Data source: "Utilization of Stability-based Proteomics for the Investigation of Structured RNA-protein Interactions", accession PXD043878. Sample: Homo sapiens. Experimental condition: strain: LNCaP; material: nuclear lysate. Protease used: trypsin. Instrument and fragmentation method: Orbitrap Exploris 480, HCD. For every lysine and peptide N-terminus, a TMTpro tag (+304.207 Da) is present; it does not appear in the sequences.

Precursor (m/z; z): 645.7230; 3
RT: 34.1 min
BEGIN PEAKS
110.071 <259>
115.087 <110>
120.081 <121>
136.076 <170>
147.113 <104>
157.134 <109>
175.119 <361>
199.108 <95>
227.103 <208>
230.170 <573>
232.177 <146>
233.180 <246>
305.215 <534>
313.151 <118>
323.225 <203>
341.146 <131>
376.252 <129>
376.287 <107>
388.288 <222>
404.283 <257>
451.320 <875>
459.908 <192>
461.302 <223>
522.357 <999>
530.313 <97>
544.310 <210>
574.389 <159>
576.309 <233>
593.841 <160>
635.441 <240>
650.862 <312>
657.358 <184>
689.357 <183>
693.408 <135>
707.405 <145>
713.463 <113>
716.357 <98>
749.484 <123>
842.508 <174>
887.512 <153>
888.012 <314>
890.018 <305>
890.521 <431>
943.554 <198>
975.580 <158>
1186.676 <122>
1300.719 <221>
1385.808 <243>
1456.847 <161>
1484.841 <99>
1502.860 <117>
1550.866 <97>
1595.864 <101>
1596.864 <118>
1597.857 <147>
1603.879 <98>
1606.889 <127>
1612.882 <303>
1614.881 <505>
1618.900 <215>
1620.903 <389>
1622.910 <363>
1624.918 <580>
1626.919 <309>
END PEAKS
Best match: VGIRETPENLAK, almost certain
Chemical formula: C73[13C]14H149N19[15N]4O25 | Precursor mass error: +1.3 ppm | Intensity explained: 37% | Backbone bonds with an ion: 8 of 11 | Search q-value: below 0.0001 | Species: Homo sapiens | Measured neutral mass: 1934.147 Da | Residues whose order the peaks leave open: R4-T6, P7-E8
Annotation: 305.22: intact tag, 341.15: internal PEN, 376.29: a1, 404.28: b1, 451.32: y1, 461.30: b2, 522.36: y2, 574.39: b3, 593.84: b8^2, 635.44: y3, 650.86: b9^2, 707.41: b10^2, 713.46: b4-17, 749.48: y4, 842.51: b5-17, 943.55: b6-17, 975.58: y6, 1186.68: b8, 1300.72: b9, 1456.85: y10-18, 1484.84: b11